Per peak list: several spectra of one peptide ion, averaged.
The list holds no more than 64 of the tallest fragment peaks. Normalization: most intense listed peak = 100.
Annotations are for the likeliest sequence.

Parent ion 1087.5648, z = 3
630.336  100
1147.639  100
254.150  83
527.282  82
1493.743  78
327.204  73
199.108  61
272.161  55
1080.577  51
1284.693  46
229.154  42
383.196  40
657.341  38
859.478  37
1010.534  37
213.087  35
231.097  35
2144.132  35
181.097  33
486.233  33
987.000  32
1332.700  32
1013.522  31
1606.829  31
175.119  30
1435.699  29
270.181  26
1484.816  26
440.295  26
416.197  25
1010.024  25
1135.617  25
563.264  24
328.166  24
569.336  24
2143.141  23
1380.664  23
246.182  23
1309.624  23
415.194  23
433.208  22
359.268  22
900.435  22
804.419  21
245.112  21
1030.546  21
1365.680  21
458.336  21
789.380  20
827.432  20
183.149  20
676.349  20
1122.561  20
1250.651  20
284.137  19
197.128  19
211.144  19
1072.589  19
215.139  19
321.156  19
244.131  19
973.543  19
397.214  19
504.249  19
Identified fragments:
175.119  y1
197.128  b2-H2O
215.139  b2
254.150  b3-H2O
272.161  b3
327.204  internal TKP
630.336  y5
859.478  y7
1010.024  y18²⁺
1010.534  y18²⁺+i
1135.617  y9
1250.651  y10
1365.680  y11
1493.743  y13
1606.829  y14
Candidates: {"LTGRDN(deam)EVDKILGLEIGADDYITKPFNPR": "moderate, 70%", "LTGR(cit)DNEVDKILGLEIGADDYITKPFNPR": "very weak, 15%"}
Positional isomers that this scan does not fully resolve.
Source protein: Aerobic respiration control protein ArcA (arcA, P0A9Q1)
Location: 80-108

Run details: The sample material stems from Escherichia coli. MS2 fragmentation method: HCD.